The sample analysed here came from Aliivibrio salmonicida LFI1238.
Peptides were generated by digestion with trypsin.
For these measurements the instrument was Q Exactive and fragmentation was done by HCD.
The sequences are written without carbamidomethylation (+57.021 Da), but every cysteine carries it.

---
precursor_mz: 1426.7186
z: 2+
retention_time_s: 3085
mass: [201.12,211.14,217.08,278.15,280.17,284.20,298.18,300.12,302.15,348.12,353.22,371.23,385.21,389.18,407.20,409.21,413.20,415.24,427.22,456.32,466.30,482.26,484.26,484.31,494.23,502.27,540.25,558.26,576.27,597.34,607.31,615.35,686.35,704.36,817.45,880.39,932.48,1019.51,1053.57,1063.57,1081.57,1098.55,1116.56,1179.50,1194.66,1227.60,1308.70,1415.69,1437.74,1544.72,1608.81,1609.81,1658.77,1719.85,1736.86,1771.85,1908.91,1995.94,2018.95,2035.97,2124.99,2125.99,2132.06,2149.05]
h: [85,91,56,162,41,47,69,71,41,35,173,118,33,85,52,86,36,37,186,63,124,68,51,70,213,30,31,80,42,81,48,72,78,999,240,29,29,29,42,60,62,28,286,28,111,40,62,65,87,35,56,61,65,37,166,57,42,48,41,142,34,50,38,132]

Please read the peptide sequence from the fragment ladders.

Precursor m/z 1426.7186 at 2+ works out to 2851.423 Da neutral mass.

y ladder as read from the C-terminus, with water plus a proton (19.018) as the base:
y2 278.15: +259.13 = possibly K + M (order not shown)
y3 407.20: +129.05 = E
y4 494.23: +87.03 = S
y5 607.31: +113.08 = L/I
y6 704.36: +97.05 = P
y7 817.45: +113.09 = L/I
y8 932.48: +115.03 = D
y9 1019.51: +87.03 = S
y10 1116.56: +97.05 = P
y 1415.69: +299.13 = an unassigned stretch
y 1544.72: +129.03 = E
y 1658.77: +114.05 = N
y 1771.85: +113.08 = L/I
y 1908.91: +137.06 = H
y 1995.94: +87.03 = S
y 2124.99: +129.05 = E
Remainder from the last y ion to MH+: 727.44 = an unassigned stretch

b series, N-terminal end first, starting from the mass of a proton (1.007):
b2 201.12: +200.11 = possibly L/I + S, or T + V (order not shown)
b4 371.23: +170.11 = possibly A + V, or G + L/I (order not shown)
b5 484.31: +113.08 = L/I
b6 615.35: +131.04 = M
b 1081.57: +466.22 = an unassigned stretch
b 1194.66: +113.09 = L/I
b 1308.70: +114.04 = N
b 1437.74: +129.04 = E
b 1608.81: +171.07 = possibly G + N (order not shown)
b 1736.86: +128.05 = Q
b 2035.97: +299.11 = an unassigned stretch
b 2149.05: +113.08 = L/I

The complement of y 2124.99 lies 113.10 from b 615.35: L/I

Combined: [gap 200.11][gap 170.11]LMLESHLNE[gap 171.07]QPSDLPLSE[gap 259.13]. These steps give only the mass of each gap. I and L are not distinguished.

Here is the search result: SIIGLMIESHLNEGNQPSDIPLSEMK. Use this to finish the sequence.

200.11 Da is SI, whose residues add up to 200.116.
170.11 Da is IG, whose residues add up to 170.106.
171.07 Da is GN, whose residues add up to 171.064.
259.13 Da is MK, whose residues add up to 259.135.
Its calculated mass is 2851.410 Da, and the precursor gives 2851.423.

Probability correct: 0.99
Fragment matches: 201.12 is b2, 211.14 is int(IP), 217.08 is int(ES), 278.15 is y2, 280.17 is int(PLS-H2O), 284.20 is int(IIG), 298.18 is int(PLS), 300.12 is int(PSD), 302.15 is int(GLM), 348.12 is int(SEM), 353.22 is b4-H2O, 371.23 is b4, 389.18 is y3-H2O, 407.20 is y3, 413.20 is int(PSDI), 415.24 is int(IGLM), 427.22 is int(PLSE), 456.32 is a5, 466.30 is b5-H2O, 484.31 is b5, 494.23 is y4, 558.26 is int(PLSEM), 597.34 is b6-H2O, 607.31 is y5, 615.35 is b6, 686.35 is y6-H2O, 704.36 is y6, 817.45 is y7, 932.48 is y8, 1019.51 is y9, 1053.57 is a10, 1063.57 is b10-H2O, 1081.57 is b10, 1098.55 is y10-H2O, 1116.56 is y10, 1194.66 is b11, 1227.60 is y11-NH3, 1308.70 is b12, 1415.69 is y13, 1437.74 is b13, 1544.72 is y14, 1608.81 is b15, 1609.81 is b15+i, 1658.77 is y15, 1736.86 is b16, 1771.85 is y16, 1908.91 is y17, 1995.94 is y18, 2018.95 is b19-NH3, 2035.97 is b19, 2124.99 is y19, 2125.99 is y19+i, 2149.05 is b20